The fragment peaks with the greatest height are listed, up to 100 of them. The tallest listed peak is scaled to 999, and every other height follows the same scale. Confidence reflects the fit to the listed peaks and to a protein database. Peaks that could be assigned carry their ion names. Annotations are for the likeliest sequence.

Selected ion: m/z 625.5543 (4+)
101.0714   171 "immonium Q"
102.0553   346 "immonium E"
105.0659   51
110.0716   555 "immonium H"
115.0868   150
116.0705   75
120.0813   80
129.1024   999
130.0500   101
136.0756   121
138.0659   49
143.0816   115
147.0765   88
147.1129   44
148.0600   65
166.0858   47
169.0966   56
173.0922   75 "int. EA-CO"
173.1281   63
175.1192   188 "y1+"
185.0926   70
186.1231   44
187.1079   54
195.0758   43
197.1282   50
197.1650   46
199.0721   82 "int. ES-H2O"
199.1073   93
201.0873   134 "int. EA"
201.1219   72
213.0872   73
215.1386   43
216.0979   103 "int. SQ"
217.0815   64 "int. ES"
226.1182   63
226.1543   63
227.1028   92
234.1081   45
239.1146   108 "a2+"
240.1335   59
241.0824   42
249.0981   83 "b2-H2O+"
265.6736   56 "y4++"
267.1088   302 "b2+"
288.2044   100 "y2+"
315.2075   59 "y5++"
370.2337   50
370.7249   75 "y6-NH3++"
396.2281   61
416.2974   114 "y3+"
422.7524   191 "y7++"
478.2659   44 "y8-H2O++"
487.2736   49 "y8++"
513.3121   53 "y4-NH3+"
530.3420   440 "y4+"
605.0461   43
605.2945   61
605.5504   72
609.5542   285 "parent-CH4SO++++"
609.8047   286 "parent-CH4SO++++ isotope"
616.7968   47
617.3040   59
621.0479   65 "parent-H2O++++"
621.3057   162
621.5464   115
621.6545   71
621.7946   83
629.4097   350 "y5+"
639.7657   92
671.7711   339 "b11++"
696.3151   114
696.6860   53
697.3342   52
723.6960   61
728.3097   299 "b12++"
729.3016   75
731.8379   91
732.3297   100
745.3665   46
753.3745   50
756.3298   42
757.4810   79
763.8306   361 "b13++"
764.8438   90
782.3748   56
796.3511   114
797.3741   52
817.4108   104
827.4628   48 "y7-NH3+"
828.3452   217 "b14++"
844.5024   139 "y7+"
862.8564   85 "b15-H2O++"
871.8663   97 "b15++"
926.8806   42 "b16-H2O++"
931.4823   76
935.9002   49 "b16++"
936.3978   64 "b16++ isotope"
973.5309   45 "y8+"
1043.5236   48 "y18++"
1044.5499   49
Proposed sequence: HEM[+15.9949]EEAQERADIAESQVNKLR
Match probability: 99%
Modifications: oxidation on M3
Elemental formula: C101H167N33O39S
Calculated mass: 2498.1820 Da
Error: +2.4 ppm
Share of listed intensity explained: 54%
Precursor neutral mass: 2498.188 Da
Order taken from the database: H1-E2, E4-D11

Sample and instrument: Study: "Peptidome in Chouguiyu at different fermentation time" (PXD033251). organism=Siniperca chuatsi. Experimental condition: material: fermented fish (Chouguiyu); treatment: spontaneous fermentation; time: 8 days fermentation; extract: peptide extract (0.01 M HCl, ethanol deproteinised). Digestion enzyme: none used. Mass spectrometer: Q Exactive HF. Fragmentation method: HCD.